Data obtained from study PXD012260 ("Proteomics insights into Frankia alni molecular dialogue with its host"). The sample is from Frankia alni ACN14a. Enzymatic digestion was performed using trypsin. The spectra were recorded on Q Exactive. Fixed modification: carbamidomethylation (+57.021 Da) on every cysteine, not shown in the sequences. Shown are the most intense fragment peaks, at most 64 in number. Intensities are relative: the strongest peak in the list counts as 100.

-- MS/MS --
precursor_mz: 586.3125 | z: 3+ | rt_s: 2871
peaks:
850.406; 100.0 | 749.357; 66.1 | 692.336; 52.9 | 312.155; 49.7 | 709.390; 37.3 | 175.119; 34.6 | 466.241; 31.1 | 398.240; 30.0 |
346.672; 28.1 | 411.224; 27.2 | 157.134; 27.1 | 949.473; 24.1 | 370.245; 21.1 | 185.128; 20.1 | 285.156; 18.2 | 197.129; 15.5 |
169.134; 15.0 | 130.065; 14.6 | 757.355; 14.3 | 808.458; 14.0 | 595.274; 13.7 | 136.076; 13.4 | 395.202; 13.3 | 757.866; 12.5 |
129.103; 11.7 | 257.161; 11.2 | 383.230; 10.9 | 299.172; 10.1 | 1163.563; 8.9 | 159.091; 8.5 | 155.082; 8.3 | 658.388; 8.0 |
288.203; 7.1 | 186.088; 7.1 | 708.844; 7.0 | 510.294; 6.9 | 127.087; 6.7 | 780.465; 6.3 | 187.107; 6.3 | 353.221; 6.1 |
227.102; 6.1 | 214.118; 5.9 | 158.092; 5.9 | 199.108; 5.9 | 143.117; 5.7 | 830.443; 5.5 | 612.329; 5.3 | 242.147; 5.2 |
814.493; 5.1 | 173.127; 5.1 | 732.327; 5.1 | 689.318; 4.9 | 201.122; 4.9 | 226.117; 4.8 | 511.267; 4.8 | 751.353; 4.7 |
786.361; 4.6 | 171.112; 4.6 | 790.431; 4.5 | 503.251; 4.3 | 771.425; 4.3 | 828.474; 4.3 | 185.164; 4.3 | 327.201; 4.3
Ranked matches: {"LAGGVPVDVVTGPEAGYR": "99%"}
Modifications: none
Calculated mass: 1755.9155 Da
Precursor mass error: +0.1 ppm
Bonds covered: 13 of 17
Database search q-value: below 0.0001
Protein match: Aminotransferase (aspC, Q0RRT8)
Residues: 135-152
Observed mass: 1755.916 Da
Interpreted peaks: 175.119 y1+, 395.202 y3+, 466.241 y4+, 692.336 y6+, 346.672 y6++, 749.357 y7+, 850.406 y8+, 949.473 y9+, 1163.563 y11+, 185.128 b2+, 242.147 b3+, 299.172 b4+, 398.240 b5+, 709.390 b8+, 808.458 b9+, 158.092 y1-NH3+, 732.327 y7-NH3+, 157.134 a2+, 370.245 a5+, 780.465 a9+, 127.087 internal GP-CO, 155.082 internal GP, 169.134 internal VP-CO, 173.127 internal VT-CO, 186.088 internal AGG, 197.129 internal VP, 199.108 internal PE-CO, 201.122 internal VT, 214.118 internal GGV, 227.102 internal PE, 285.156 internal AGGV, 312.155 internal PVD, 353.221 internal GVPV, 411.224 internal VPVD, 510.294 internal PVDVV, 136.076 Y immonium